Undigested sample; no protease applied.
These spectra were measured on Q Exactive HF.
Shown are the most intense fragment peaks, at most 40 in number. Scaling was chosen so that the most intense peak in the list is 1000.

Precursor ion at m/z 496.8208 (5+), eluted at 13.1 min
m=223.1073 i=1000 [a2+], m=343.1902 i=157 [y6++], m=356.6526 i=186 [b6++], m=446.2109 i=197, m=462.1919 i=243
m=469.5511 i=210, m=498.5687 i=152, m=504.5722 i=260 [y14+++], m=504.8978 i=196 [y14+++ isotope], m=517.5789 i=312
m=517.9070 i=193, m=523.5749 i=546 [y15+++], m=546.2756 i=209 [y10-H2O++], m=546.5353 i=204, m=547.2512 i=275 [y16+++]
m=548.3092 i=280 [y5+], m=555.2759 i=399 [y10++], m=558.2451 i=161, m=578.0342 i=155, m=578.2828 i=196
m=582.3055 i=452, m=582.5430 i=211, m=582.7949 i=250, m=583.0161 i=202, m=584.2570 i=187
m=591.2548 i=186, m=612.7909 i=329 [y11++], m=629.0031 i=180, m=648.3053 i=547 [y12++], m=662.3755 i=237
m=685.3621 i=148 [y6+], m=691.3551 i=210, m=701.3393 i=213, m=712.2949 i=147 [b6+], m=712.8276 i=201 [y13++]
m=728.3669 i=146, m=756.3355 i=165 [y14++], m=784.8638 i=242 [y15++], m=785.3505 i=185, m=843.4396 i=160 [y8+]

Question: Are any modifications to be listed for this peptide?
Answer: Yes, namely oxidation on M4.

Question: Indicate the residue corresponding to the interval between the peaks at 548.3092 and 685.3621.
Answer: With a residue mass of 137.0589, histidine (H) matches the gap of 137.0529.

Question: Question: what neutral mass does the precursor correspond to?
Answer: In daltons, 2479.068, from (m/z − 1.00728) × 5.

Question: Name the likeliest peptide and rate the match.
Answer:
1. SYKM(+15.99)ADEAGSEADHEGTHSTKRG, confident

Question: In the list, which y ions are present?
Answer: y5, y6, y8, y10, y11, y12, y13, y14, y15 and y16.

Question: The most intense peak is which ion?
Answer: m/z 223.1073 is due to a2+, that is, the first 2 residues (SY), charge 1+, minus CO.